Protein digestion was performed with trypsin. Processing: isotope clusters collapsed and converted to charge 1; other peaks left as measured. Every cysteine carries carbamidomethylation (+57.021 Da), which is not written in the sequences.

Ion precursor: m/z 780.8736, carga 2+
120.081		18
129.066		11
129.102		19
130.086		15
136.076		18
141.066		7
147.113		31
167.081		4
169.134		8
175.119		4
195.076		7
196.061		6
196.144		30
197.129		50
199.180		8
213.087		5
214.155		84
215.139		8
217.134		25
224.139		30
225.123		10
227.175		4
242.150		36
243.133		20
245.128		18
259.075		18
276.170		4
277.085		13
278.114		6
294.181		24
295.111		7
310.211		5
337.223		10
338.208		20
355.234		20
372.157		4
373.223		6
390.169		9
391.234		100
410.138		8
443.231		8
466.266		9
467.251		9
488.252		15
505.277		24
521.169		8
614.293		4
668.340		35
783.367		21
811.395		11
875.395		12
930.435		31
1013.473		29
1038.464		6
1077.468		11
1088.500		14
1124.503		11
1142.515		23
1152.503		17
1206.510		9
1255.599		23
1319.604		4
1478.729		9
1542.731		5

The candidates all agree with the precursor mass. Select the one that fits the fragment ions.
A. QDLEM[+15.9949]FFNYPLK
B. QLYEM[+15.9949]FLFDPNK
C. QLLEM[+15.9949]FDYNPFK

The answer is QLLEM[+15.9949]FDYNPFK, option C.

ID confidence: 99%
Marked peaks: 147.113 [y1 +K]; 294.181 [y2 +F]; 391.234 [y3 +P]; 505.277 [y4 +N]; 668.340 [y5 +Y]; 783.367 [y6 +D]; 930.435 [y7 +F]; 1077.468 [y8 +M[+15.9949]]; 1206.510 [y9 +E]; 1319.604 [y10 +L]; 242.150 [b2 +QL]; 355.234 [b3 +L]; 129.102 [y1-18]; 130.086 [y1-17]; 276.170 [y2-18]; 373.223 [y3-18]; 488.252 [y4-17]; 1013.473 [y8-64]; 1142.515 [y9-64]; 1255.599 [y10-64]; 224.139 [b2-18]; 225.123 [b2-17]; 337.223 [b3-18]; 338.208 [b3-17]; 466.266 [b4-18]; 467.251 [b4-17]; 875.395 [b7-18]; 1038.464 [b8-18]; 1152.503 [b9-18]; 214.155 [a2]; 199.180 [internal LL-28]; 215.139 [internal LE-28]; 217.134 [internal PF-28]; 227.175 [internal LL]; 243.133 [internal LE]; 245.128 [internal PF]; 259.075 [internal EM[+15.9949]-18]; 277.085 [internal EM[+15.9949]]; 278.114 [internal YN]; 295.111 [internal M[+15.9949]F]; 372.157 [internal LEM[+15.9949]-18]; 390.169 [internal LEM[+15.9949]]; 410.138 [internal M[+15.9949]FD]; 120.081 [immonium F]; 136.076 [immonium Y]